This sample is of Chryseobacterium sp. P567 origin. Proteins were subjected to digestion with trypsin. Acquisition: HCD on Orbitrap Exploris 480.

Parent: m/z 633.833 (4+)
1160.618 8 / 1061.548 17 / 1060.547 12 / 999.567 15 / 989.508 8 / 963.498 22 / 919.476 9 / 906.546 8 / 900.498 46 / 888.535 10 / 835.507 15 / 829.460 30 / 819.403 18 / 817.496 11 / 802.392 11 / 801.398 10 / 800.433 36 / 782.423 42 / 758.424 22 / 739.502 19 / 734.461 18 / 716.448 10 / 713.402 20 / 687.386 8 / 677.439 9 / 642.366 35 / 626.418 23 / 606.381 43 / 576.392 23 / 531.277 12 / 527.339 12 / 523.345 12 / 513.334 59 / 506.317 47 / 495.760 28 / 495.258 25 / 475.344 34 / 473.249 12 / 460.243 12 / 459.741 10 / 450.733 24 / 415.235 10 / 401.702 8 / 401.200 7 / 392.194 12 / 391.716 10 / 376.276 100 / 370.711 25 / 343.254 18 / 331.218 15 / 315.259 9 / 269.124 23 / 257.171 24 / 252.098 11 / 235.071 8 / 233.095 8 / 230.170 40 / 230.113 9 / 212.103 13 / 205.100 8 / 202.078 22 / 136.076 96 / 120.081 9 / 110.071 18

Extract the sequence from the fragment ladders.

Precursor: m/z 633.833; charge: 4+; neutral mass: 2531.303 Da.

y ladder from the C-terminus, baseline water + proton = 19.018:
y1 376.276: +357.258 = K(+229.16)
y2 475.344: +99.068 = V
y3 576.392: +101.048 = T
y4 677.439: +101.047 = T
y5 734.461: +57.022 = G
y6 835.507: +101.046 = T
y7 906.546: +71.039 = A
From the final y ion to the full peptide (MH+): 1625.76 = residues left unassigned

We read the b series from the N-terminus, starting from a proton (1.007):
b1 331.218: +330.211 = T with the terminal +229.16
b3 527.339: +196.121 = a gap consistent with P + V
b4 642.366: +115.027 = D
b5 713.402: +71.036 = A
b6 800.433: +87.031 = S
b7 963.498: +163.065 = Y

Between the cleavages of b 963.498 and y 906.546, by the precursor mass: 663.27 = residues left unassigned

That gives (tmt)-T[gap 196.121]DASY[gap 663.27]ATGTTVK(tmt); these steps do not settle the rest.

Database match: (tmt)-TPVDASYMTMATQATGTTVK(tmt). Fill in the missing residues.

196.121 Da is PV, whose residues add up to 196.121.
663.27 Da is MTMATQ, whose residues add up to 663.272.
The peptide's calculated mass is 2531.302 Da.

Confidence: near certain, 99%
Annotation: [(136.076, "Imm-Y"), (212.103, "int ATG-H2O"), (230.113, "int ATG"), (230.170, "intact tag"), (331.218, "b1"), (376.276, "y1"), (475.344, "y2"), (527.339, "b3"), (576.392, "y3"), (642.366, "b4"), (677.439, "y4"), (713.402, "b5"), (716.448, "y5-H2O"), (734.461, "y5"), (782.423, "b6-H2O"), (800.433, "b6"), (817.496, "y6-H2O"), (835.507, "y6"), (888.535, "y7-H2O"), (906.546, "y7"), (963.498, "b7")]